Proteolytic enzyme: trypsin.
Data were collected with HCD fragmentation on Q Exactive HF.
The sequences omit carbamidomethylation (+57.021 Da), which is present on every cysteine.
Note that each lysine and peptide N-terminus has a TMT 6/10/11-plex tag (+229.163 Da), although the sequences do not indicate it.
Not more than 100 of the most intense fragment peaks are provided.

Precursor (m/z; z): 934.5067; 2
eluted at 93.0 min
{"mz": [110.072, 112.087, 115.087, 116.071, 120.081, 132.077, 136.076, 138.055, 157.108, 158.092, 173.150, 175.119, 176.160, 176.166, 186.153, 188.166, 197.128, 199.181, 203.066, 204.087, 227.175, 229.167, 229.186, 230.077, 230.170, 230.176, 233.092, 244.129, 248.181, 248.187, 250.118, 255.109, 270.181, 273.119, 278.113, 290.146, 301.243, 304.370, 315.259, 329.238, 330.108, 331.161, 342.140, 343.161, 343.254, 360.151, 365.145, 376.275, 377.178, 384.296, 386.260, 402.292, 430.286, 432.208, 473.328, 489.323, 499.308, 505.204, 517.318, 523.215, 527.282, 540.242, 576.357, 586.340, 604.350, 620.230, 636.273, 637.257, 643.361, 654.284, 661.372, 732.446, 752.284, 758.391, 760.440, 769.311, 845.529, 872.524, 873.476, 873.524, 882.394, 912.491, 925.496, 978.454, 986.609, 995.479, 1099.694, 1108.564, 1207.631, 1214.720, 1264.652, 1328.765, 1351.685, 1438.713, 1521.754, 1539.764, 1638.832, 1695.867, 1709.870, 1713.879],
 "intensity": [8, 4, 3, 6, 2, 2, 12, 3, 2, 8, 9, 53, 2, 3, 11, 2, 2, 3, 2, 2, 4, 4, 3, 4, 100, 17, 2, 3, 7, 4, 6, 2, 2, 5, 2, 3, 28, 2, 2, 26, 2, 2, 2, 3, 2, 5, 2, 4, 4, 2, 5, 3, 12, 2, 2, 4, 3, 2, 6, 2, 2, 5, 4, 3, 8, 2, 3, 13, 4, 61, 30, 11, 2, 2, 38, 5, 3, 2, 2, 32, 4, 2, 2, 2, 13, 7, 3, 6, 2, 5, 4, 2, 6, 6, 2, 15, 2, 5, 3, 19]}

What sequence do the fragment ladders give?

Since the precursor at m/z 934.5067 has charge 2+, its neutral mass is 1866.999 Da.

The y-ion series, read from the C-terminus, with a start of 19.018 (water plus a proton):
y1 175.119: +156.101 = R
y2 290.146: +115.027 = D
y3 377.178: +87.032 = S
y4 540.242: +163.064 = Y
y5 654.284: +114.042 = N
y6 769.311: +115.027 = D
y7 882.394: +113.083 = L/I
y8 995.479: +113.085 = L/I
y9 1108.564: +113.085 = L/I
y10 1207.631: +99.067 = V
y11 1264.652: +57.021 = G
y12 1351.685: +87.033 = S
y13 1438.713: +87.028 = S
y14 1539.764: +101.051 = T
From the last y ion to the intact peptide (MH+): 328.24 = V with the terminal +229.16

b ladder, read from the N-terminal end, beginning with a proton (1.007):
b1 329.238: +328.231 = V with the terminal +229.16
b2 430.286: +101.048 = T
b3 517.318: +87.032 = S
b4 604.350: +87.032 = S
b5 661.372: +57.022 = G
b6 760.440: +99.068 = V
b7 873.524: +113.084 = L/I
b8 986.609: +113.085 = L/I
b9 1099.694: +113.085 = L/I
b10 1214.720: +115.026 = D
b11 1328.765: +114.045 = N

It matches VTSSGVLLLDNYSDR, which is 1866.989 Da by calculation. The steps do not tell L from I, so the letters chosen there are not shown by the ladders.

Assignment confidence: firm
Fragment assignments: 112.087 [immonium R-NH3] | 136.076 [immonium Y] | 157.108 [y1-H2O] | 158.092 [y1-NH3] | 175.119 [y1] | 199.181 [internal LL-CO] | 203.066 [internal SD] | 227.175 [internal LL] | 230.077 [internal DN] | 230.170 [cleaved tag] | 244.129 [internal SGV] | 250.118 [internal NY-CO] | 270.181 [internal GVL] | 273.119 [y2-NH3] | 278.113 [internal NY] | 290.146 [y2] | 301.243 [a1] | 329.238 [b1] | 331.161 [internal SSGV] | 343.161 [internal LDN] | 360.151 [y3-NH3] | 365.145 [internal NYS] | 377.178 [y3] | 402.292 [a2] | 430.286 [b2] | 489.323 [a3] | 499.308 [b3-H2O] | 517.318 [b3] | 523.215 [y4-NH3] | 540.242 [y4] | 576.357 [a4] | 586.340 [b4-H2O] | 604.350 [b4] | 636.273 [y5-H2O] | 637.257 [y5-NH3] | 643.361 [b5-H2O] | 654.284 [y5] | 661.372 [b5] | 732.446 [a6] | 752.284 [y6-NH3] | 760.440 [b6] | 769.311 [y6] | 845.529 [a7] | 873.524 [b7] | 882.394 [y7] | 925.496 [prec-H2O++] | 978.454 [y8-NH3] | 986.609 [b8] | 995.479 [y8] | 1099.694 [b9] | 1108.564 [y9] | 1207.631 [y10] | 1214.720 [b10] | 1264.652 [y11] | 1328.765 [b11] | 1351.685 [y12] | 1438.713 [y13] | 1521.754 [y14-H2O] | 1539.764 [y14]